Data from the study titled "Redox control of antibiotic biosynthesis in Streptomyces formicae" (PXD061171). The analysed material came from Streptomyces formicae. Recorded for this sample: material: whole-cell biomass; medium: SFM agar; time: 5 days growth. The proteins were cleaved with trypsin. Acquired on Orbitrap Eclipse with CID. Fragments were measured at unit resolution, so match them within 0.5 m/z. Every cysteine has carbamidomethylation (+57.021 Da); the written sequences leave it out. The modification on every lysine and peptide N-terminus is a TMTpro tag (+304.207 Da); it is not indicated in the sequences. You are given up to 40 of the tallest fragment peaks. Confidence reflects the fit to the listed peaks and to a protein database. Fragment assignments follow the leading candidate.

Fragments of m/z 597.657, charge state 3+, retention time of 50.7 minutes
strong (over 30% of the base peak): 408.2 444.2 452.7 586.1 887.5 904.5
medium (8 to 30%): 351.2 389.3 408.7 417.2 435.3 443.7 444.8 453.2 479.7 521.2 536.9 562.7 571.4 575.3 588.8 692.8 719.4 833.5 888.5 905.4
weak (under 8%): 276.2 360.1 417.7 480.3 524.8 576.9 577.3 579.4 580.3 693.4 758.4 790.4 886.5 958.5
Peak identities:
276.2,y2 +TR
389.3,y3 +L
575.3,y5 +SV
790.4,y7 +SQ
887.5,y8 +P
444.2,y8++
958.5,y9 +A
479.7,y9++
536.9,y10++ +N
521.2,b2 +TD
719.4,b4 +PT
833.5,b5 +N
417.2,b5++
904.5,b6 +A
758.4,b12++
435.3,y8-H2O++
886.5,b6-H2O
888.5,y8 isotope
905.4,b6 isotope
Top hit: TDPTNAPSQSVLTR (confidence 99%)
Molecular formula: C69[13C]7H128N20[15N]2O27 | Calculated mass: 1789.9495 Da | Backbone bonds with an ion: 8 of 13 | Observed mass: 1789.949 Da